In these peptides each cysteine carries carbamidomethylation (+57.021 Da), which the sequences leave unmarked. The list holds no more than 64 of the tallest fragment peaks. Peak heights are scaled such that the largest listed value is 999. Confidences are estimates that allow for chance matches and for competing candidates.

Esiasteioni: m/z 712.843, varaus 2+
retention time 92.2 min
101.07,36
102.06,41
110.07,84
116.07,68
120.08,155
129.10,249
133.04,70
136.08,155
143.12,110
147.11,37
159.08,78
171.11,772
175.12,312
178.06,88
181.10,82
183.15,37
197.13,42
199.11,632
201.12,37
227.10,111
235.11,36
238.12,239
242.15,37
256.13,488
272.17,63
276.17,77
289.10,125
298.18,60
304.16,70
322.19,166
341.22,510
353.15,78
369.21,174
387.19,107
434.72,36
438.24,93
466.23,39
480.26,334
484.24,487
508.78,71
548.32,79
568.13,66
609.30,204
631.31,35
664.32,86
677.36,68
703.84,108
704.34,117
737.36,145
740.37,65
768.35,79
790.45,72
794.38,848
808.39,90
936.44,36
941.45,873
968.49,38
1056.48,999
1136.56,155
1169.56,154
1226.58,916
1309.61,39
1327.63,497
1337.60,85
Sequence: PTGLDFGQEGFTR (confidence 99%)
Modified residues: none | Formula: C63H93N17O21 | Theoretical neutral mass: 1423.6732 Da | Explained intensity: 78% | Organism: Homo sapiens | Observed mass: 1423.671 Da | Order taken from the database: G10-F11
Interpreted peaks:
- Q immonium, 101.07
- E immonium, 102.06
- F immonium, 120.08
- internal TG, 159.08
- a2, 171.11
- y1, 175.12
- b2-H2O, 181.10
- b2, 199.11
- b3-H2O, 238.12
- b3, 256.13
- y2, 276.17
- a4, 341.22
- b4, 369.21
- internal TGLD, 387.19
- b5-H2O, 466.23
- y4, 480.26
- b5, 484.24
- y5, 609.30
- b6, 631.31
- y12 2+, 664.32
- prec-H2O 2+, 703.84
- prec-NH3 2+, 704.34
- y6, 737.36
- y7, 794.38
- y8, 941.45
- y9, 1056.48
- y10, 1169.56
- y11, 1226.58
- y12-H2O, 1309.61
- y12, 1327.63

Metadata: This one is from Homo sapiens. The study develops serial RNA interactome capture (serIC), repeated oligo-dT purification of UV-crosslinked poly(A) RNA-protein complexes, and applies it to nuclei of proliferating K562 cells to define the nuclear RNA-binding proteome. UV-crosslinked samples are compared with non-crosslinked controls across several replicate experiments. Whole proteomes of nuclear and cytoplasmic fractions are also measured for protein abundance. Recorded for this sample: strain: K562; material: nuclear fraction; extract: total protein; method: nanoLC-MS/MS Q Exactive Plus, data-dependent. Tandem mass spectra were obtained by HCD.